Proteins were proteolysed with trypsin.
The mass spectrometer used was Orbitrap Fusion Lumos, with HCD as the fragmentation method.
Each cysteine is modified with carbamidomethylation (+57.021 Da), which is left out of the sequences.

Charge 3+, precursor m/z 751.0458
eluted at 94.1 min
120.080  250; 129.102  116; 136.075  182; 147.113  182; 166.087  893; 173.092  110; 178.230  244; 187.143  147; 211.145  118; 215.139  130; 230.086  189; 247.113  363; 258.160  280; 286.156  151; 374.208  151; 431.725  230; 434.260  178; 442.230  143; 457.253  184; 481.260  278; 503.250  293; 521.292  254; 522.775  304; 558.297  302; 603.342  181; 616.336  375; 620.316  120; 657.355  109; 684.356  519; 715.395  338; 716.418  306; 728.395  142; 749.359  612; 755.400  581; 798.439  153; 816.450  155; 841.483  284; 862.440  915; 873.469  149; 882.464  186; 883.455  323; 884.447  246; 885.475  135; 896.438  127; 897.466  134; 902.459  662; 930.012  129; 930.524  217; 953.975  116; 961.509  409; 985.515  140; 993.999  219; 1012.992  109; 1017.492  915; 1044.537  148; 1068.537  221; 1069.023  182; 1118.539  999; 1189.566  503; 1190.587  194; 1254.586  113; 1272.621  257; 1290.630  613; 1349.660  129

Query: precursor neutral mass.
2250.116 Da = 3 × (m/z − 1.00728).

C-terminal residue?
The residue is lysine (K).

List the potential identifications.
VM(ox)PLYELVTATDFAYSSTVK (0.99)

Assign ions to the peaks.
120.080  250 imm(F); 129.102  116 y1-H2O; 136.075  182 imm(Y); 147.113  182 y1; 166.087  893 unassigned; 173.092  110 int(TA); 178.230  244 unassigned; 187.143  147 unassigned; 211.145  118 int(PL); 215.139  130 unassigned; 230.086  189 unassigned; 247.113  363 b2; 258.160  280 unassigned; 286.156  151 unassigned; 374.208  151 int(PLY); 431.725  230 unassigned; 434.260  178 y4; 442.230  143 unassigned; 457.253  184 b4; 481.260  278 unassigned; 503.250  293 int(PLYE); 521.292  254 y5; 522.775  304 unassigned; 558.297  302 unassigned; 603.342  181 unassigned; 616.336  375 int(PLYEL); 620.316  120 b5; 657.355  109 unassigned; 684.356  519 y6; 715.395  338 unassigned; 716.418  306 unassigned; 728.395  142 unassigned; 749.359  612 b6; 755.400  581 y7; 798.439  153 b7-CH4SO; 816.450  155 unassigned; 841.483  284 unassigned; 862.440  915 b7; 873.469  149 unassigned; 882.464  186 unassigned; 883.455  323 unassigned; 884.447  246 y8-H2O; 885.475  135 unassigned; 896.438  127 unassigned; 897.466  134 unassigned; 902.459  662 y8; 930.012  129 unassigned; 930.524  217 unassigned; 953.975  116 unassigned; 961.509  409 b8; 985.515  140 unassigned; 993.999  219 y18-H2O^2; 1012.992  109 unassigned; 1017.492  915 y9; 1044.537  148 b9-H2O; 1068.537  221 unassigned; 1069.023  182 unassigned; 1118.539  999 y10; 1189.566  503 y11; 1190.587  194 unassigned; 1254.586  113 unassigned; 1272.621  257 y12-H2O; 1290.630  613 y12; 1349.660  129 b12